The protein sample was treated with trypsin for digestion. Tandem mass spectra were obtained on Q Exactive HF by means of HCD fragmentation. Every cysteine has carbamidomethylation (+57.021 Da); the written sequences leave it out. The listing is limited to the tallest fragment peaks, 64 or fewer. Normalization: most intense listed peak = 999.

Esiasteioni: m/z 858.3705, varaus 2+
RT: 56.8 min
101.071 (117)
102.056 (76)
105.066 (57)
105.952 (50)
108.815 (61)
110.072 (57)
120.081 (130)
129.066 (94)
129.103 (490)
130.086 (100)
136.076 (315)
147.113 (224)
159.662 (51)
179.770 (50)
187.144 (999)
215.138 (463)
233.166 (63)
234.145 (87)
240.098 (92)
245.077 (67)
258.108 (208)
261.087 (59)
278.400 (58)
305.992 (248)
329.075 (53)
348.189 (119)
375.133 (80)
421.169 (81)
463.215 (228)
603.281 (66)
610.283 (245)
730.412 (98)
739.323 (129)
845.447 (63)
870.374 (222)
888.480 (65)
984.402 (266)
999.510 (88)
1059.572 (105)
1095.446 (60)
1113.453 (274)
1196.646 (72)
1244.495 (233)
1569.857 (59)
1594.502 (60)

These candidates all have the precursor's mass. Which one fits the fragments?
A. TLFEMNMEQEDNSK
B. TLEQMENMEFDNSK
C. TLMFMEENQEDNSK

Answer: B
Count the b and y ions that match: 5 for A, 12 for B and 5 for C.

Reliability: 90%
Explained peaks: 101.071: immonium Q; 102.056: immonium E; 120.081: immonium F; 129.103: y1-H2O; 130.086: y1-NH3; 147.113: y1; 187.144: a2; 215.138: b2; 234.145: y2; 240.098: int EQ-H2O; 258.108: int EQ; 348.189: y3; 375.133: int MEN; 463.215: y4; 603.281: b5; 610.283: y5; 739.323: y6; 870.374: y7; 984.402: y8; 1095.446: y9-H2O; 1113.453: y9; 1244.495: y10